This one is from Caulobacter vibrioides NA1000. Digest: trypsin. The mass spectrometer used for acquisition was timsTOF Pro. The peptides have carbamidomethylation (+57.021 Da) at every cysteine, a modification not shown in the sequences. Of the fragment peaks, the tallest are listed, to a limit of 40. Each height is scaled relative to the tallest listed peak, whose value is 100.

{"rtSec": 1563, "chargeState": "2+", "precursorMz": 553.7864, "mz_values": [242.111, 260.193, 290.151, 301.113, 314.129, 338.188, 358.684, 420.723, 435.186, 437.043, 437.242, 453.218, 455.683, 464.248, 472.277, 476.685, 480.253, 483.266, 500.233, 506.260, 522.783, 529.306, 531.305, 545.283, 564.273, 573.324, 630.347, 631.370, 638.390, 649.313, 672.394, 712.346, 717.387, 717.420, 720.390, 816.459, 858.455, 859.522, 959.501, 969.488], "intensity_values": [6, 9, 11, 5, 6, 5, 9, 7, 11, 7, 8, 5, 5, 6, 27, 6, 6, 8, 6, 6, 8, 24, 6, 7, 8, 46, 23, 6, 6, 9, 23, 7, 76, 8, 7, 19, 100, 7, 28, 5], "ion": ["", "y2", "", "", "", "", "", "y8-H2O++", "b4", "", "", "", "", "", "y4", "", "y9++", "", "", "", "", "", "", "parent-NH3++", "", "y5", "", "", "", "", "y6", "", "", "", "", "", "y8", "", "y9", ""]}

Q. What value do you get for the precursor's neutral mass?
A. 1105.558 Da, i.e. (m/z − 1.00728) × 2.

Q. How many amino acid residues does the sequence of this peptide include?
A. It contains 10 residues.

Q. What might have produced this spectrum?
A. {"FTGQ(deam)VTPDIK": "98%"}

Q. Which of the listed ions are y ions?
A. y2, y4, y5, y6, y8 and y9.

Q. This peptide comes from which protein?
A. 3-hydroxydecanoyl-[acyl-carrier-protein] dehydratase (fabA, B8GVZ8), residues 112 to 121.

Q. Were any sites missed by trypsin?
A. None were missed.